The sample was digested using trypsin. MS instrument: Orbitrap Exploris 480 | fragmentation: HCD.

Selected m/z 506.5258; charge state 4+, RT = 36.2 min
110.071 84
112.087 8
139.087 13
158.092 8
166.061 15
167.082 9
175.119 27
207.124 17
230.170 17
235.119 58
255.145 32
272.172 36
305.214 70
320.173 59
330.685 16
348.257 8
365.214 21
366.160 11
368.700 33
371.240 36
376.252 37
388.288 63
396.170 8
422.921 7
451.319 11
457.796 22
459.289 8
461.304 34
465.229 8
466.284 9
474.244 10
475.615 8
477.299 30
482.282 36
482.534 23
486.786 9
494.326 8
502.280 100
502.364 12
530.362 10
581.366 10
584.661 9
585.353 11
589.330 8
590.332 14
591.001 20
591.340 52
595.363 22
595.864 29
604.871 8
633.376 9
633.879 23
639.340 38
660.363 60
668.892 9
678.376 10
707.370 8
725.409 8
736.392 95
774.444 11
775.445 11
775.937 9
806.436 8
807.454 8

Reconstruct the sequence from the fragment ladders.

The precursor ion (m/z 506.5258, charge 4+) has a neutral mass of 2022.074 Da.

y ladder from the C-terminus, baseline water + proton = 19.018:
y1 175.119: +156.101 = R
y2 272.172: +97.053 = P
y3 371.240: +99.068 = V
y4 502.280: +131.040 = M
y5 639.340: +137.060 = H
y6 736.392: +97.052 = P
From the end of the y ladder to the whole peptide (MH+): 1286.69 = a stretch that the mass alone does not identify

The b series goes from the N-terminus, and its starting value is a proton (1.007):
b1 376.252: +375.245 = A with the terminal +304.21
b2 477.299: +101.047 = T
b3 591.340: +114.041 = N

From b 591.340, y 736.392 and the neutral mass: 696.36 = a stretch that the mass alone does not identify

These steps get as far as [TMTpro]-ATN[696.36 Da]PHMVPR, leaving the gaps open.

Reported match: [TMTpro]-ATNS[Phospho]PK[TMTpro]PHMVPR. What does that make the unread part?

696.36 = S[Phospho]PK[TMTpro] (calculated 696.353)
Its calculated mass is 2022.073 Da, and the precursor gives 2022.074.

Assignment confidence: very strong
Marked peaks:
110.071 immonium H
112.087 immonium R-NH3
158.092 y(1)-NH3
175.119 y(1)
207.124 internal PH-CO
235.119 internal PH
255.145 y(2)-NH3
272.172 y(2)
305.214 tag ion
320.173 y(5)++
348.257 a(1)
366.160 internal PHM
368.700 y(6)++
371.240 y(3)
376.252 b(1)
459.289 b(2)-H2O
465.229 internal PHMV
477.299 b(2)
502.280 y(4)
502.364 internal PK[TMTpro]-CO
530.362 internal PK[TMTpro]
591.340 b(3)
595.363 b(6)-H3PO4++
595.864 b(6)-H3PO4++ 13C
633.376 y(8)++
639.340 y(5)
660.363 b(4)-H3PO4
736.392 y(6)